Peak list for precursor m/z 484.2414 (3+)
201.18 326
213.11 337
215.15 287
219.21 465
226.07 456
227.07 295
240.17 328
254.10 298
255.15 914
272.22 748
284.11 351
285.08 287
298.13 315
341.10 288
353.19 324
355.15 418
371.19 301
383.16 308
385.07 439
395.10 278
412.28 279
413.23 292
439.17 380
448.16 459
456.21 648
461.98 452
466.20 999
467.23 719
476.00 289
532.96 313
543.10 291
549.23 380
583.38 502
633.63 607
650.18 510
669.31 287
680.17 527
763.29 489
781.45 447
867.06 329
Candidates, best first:
#1 IAITGSVESMEDAK	99%
Mods: none; Explained intensity: 20%; Backbone bonds with an ion: 7 of 13; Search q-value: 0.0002; Source protein: Iron-uptake system-binding protein (feuA, P40409); Position in protein: 57-70; Observed mass: 1449.702 Da; Order not shown by the fragments: T4-G5, V7-E8, S9-M10, E11-K14
Ion assignments:
298.13 → b3
341.10 → y6(2+)
456.21 → b5
461.98 → y4
543.10 → b6
633.63 → y12(2+)
669.31 → y13(2+)
680.17 → y6

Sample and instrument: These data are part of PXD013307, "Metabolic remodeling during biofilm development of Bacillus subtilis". Species sampled: Bacillus subtilis subsp. subtilis NCIB 3610 = ATCC 6051 = DSM 10. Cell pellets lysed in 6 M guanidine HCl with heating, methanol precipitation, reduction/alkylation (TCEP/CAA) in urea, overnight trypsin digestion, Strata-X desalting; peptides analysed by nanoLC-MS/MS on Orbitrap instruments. Conditions of this sample: strain: NCIB 3610; material: pellicle biofilm cells; time: 28 h. The digestion used trypsin. Fragmentation type: HCD. Fragment masses are of low resolution, good to about 0.5 m/z.